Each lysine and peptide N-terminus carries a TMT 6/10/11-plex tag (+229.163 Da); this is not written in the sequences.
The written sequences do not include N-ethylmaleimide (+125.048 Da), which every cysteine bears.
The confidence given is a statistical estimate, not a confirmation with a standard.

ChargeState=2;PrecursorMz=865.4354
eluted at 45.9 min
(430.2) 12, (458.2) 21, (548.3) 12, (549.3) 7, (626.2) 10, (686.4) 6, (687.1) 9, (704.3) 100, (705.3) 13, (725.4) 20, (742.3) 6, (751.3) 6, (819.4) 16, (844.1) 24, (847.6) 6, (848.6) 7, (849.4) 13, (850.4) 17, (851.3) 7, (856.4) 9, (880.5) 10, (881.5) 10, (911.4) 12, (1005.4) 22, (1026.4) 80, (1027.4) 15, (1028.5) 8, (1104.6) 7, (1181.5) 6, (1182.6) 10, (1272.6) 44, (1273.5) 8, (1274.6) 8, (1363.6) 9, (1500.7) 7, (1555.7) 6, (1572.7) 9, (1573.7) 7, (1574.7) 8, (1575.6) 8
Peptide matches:
#1 CPAVWN[Deamidated]GSGAVSAR (prob. 0.90)
Mods: deamidation on N6
Molecular formula: C72[13C]4H117N20[15N]O23S
Calculated monoisotopic mass: 1728.8456 Da
Matched intensity: 65%
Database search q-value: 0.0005
Source protein: Syntaxin-binding protein 3 (Stxbp3, Q60770)
Organism: Mus musculus
Neutral mass: 1728.856 Da
Order not shown by the fragments: P2-A3, G7-A13
What each peak is: {"a(1)": 430.2, "b(1)": 458.2, "b(3)": 626.2, "y(8)-H2O": 686.4, "y(8)": 704.3, "y(8) isotope": 705.3, "b(4)": 725.4, "y(9)": 819.4, "parent-H2O++": 856.4, "b(5)": 911.4, "y(10)": 1005.4, "b(6)": 1026.4, "b(6) isotope": 1027.4, "y(11)": 1104.6, "y(13)": 1272.6, "y(13) isotope": 1273.5, "b(13)": 1555.7}

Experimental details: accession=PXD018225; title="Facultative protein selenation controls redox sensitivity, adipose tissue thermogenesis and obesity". Species sampled: Mus musculus. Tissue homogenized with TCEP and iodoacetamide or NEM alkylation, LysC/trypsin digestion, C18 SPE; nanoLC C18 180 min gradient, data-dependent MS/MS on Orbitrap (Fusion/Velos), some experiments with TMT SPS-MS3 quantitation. The proteins underwent trypsin digestion. Note that the data were acquired on LTQ Orbitrap Velos with CID fragmentation. Fragment tolerance: 0.5 m/z.